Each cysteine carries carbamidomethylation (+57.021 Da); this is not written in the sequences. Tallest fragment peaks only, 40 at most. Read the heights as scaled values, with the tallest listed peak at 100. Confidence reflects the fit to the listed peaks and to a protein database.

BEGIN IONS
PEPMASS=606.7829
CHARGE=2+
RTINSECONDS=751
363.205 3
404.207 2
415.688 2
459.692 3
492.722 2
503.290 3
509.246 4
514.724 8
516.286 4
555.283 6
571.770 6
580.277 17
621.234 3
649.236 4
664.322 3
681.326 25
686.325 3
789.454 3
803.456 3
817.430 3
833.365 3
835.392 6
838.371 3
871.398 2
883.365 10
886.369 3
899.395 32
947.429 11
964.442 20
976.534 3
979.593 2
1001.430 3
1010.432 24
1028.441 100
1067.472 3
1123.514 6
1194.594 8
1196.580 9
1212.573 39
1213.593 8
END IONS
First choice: AIEW[Dioxidation]TAM[Oxidation]SQK
P(correct): 0.90
Modified residues: dioxidation on W4 and oxidation on M7
Chemical formula: C51H81N13O19S
Calculated mass: 1211.5492 Da
Explained intensity: 59%
Bonds covered: 5 of 9
From protein: Uncharacterized protein (L914_09889, W2IWL4)
Protein positions: 17-26
Residues the ladder does not order: A1-I2, M7-K10
Ions assigned: y8 1028.441 | y7 899.395 | y6 681.326 | y8-H2O 1010.432 | y8-CH4SO 964.442 | y5 580.277 | y8(2+) 514.724 | y9-H2O 1123.514 | y4 509.246 | b6-H2O 686.325

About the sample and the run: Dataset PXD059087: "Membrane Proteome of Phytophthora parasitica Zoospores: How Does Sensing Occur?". In terms of species, the sample is from Phytophthora nicotianae. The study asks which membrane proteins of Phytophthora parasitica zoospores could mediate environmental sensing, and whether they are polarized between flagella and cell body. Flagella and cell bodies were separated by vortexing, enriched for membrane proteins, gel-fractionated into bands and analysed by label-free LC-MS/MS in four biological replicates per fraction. Sample conditions: material: zoospore flagella membrane fraction; time: zoospore stage; medium: V8 liquid medium, then 2% water agar for 7 days, zoospores released in water; extract: membrane-enriched (Mem-PER), SDS-PAGE gel band in-gel tryptic digest. The protease here was trypsin. The mass spectrometer was timsTOF Pro.